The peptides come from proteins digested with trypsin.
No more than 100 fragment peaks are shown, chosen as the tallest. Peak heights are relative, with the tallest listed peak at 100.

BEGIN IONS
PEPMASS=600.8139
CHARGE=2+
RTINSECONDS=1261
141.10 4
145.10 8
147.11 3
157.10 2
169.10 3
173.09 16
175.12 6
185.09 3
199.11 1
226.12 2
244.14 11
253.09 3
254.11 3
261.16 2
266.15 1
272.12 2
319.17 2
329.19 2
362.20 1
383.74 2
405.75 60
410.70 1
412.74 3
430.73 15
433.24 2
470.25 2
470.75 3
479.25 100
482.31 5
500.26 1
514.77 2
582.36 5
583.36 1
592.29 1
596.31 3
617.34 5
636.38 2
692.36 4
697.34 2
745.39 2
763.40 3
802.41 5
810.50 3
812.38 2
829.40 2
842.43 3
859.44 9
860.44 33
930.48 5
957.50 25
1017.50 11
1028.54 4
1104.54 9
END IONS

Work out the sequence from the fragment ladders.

Precursor m/z 600.8139 at 2+ works out to 1199.613 Da neutral mass.

y-ion ladder, read starting at the C-terminus, from H2O plus a proton (19.018):
y1 147.11: +128.09 = K
y2 261.16: +114.05 = N
y3 362.20: +101.04 = T
y4 433.24: +71.04 = A
y ion 692.36: +259.12 = possibly C + R, or K + M
y ion 763.40: +71.04 = A
y ion 860.44: +97.04 = P
y ion 957.50: +97.06 = P
y ion 1028.54: +71.04 = A
Step from the last y ion to MH+: 172.08 = possibly A + T

Beginning at a proton (1.007), read the b ions from the N-terminus:
b2 173.09: +172.08 = possibly A + T
b ion 596.31: +423.22 = a gap (residues unknown)
b ion 697.34: +101.03 = T

Joining the ladders at b 596.31 and y 692.36: 87.04 = S
Joining the ladders at b 697.34 and y 433.24: 71.05 = A

Reading, N- to C-terminus: [172.08]APPASTAATNK (unresolved stretches are given as masses).

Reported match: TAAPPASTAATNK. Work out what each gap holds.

172.08 Da is TA, whose residues add up to 172.085.
Whole peptide: calculated 1199.615 Da, measured 1199.613.

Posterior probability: 99%
Assignments:
y1	147.11
y2	261.16
y3	362.20
y4	433.24
y7	692.36
y8	763.40
y9	860.44
y9(2+)	430.73
y10	957.50
y10(2+)	479.25
y11	1028.54
y11(2+)	514.77
b2	173.09
b7	596.31
b8	697.34
y9-H2O	842.43
y10-H2O(2+)	470.25
b3-H2O	226.12
a2	145.10
internal-AP-CO	141.10
internal-AP	169.10
internal-APP	266.15